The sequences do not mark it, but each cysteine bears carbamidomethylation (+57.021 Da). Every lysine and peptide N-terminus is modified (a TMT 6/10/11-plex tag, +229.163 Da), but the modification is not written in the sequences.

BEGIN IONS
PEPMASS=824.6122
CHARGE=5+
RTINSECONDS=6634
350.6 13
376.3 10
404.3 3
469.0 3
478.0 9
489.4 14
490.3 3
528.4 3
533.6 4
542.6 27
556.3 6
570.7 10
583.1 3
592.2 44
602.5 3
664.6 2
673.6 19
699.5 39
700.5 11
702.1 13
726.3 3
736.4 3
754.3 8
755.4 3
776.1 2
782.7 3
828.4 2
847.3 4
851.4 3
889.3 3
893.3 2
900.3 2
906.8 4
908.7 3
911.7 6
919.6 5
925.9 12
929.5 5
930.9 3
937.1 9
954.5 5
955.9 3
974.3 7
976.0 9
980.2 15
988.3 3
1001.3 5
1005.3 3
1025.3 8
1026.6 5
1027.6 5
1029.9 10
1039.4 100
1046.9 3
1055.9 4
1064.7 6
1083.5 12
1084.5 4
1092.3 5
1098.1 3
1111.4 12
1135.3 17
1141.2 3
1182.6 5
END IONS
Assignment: YYPTAEEVYGPEVETIVQEEDT(ph)QPLTEPIIK, probability 0.75 / YYPTAEEVYGPEVET(ph)IVQEEDTQPLTEPIIK, probability 0.20
From protein: 116 kDa U5 small nuclear ribonucleoprotein component (EFTUD2, Q15029)
Species: Homo sapiens
Observed mass: 4118.025 Da
Interpreted peaks for the leading candidate:
350.6: y(4)++
376.3: y(1)+
489.4: y(2)+
490.3: y(2)+ 13C
528.4: a(2)+
556.3: b(2)+
570.7: y(8)++
592.2: b(8)++
602.5: y(3)+
673.6: b(9)++
699.5: y(4)+
700.5: y(4)+ 13C
702.1: b(10)++
736.4: b(4)-H2O+
754.3: b(4)+
755.4: b(4)+ 13C
929.5: y(6)+
954.5: b(6)+
1083.5: b(7)+
1084.5: b(7)+ 13C
1182.6: b(8)+

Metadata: Material from Homo sapiens was analysed. Nuclear/cytosolic fractionation; LysC/trypsin digestion, TMT labelling and pooling, Fe-NTA phosphopeptide enrichment, high-pH reversed-phase fractionation (6 fractions); nanoLC on Accucore150 C18, Orbitrap Fusion Lumos, SPS-MS3 TMT. Conditions of this sample: strain: HEK293T; material: cells; extract: phosphopeptide enrichment (Fe-NTA); fraction: 4. Proteolysis was carried out with trypsin. Spectra were acquired by CID fragmentation; the instrument was Orbitrap Fusion Lumos. Fragment masses are of low resolution, good to about 0.5 m/z.